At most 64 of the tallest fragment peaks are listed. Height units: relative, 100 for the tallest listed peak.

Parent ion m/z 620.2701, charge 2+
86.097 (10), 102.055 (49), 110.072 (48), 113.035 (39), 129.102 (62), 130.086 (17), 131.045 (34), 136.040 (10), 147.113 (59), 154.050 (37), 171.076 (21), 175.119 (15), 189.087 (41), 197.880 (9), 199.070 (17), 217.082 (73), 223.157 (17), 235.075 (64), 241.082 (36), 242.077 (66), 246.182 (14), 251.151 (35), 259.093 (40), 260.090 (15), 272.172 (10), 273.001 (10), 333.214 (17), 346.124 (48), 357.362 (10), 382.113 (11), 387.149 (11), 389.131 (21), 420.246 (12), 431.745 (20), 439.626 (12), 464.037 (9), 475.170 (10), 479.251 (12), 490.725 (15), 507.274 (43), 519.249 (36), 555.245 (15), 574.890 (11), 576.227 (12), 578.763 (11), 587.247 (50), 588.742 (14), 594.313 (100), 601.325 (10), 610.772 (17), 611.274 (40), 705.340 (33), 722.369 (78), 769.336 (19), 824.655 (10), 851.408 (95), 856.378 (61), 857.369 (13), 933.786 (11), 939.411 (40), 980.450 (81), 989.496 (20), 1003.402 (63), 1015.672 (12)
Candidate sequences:
* (carb)-SEEEQSSSSVK, probability 99%
Modified residues: carbamylation on the N-terminus
Calculated mass: 1238.5263 Da
Precursor error: -0.5 ppm
Matched intensity: 45%
Protein: Heterogeneous nuclear ribonucleoproteins C1/C2 (HNRNPC, P07910)
Protein's organism: Homo sapiens
Labelled peaks:
ion	m/z
imm E	102.055
y1-H2O	129.102
y1-NH3	130.086
b1	131.045
y1	147.113
b2-H2O	242.077
y2	246.182
b2	260.090
y3	333.214
int. EEQ	387.149
b3	389.131
y4	420.246
y9++	490.725
y5	507.274
y10++	555.245
y6	594.313
prec-H2O++	611.274
y7-NH3	705.340
y7	722.369
y8	851.408
y9	980.450

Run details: Sample source (organism): Homo sapiens. Sample details: strain: U2OS; treatment: hydroxyurea; time: 2 h; extract: His10-SUMO-2 conjugate purification (denaturing). Digestion protease: trypsin. The data were collected using HCD fragmentation.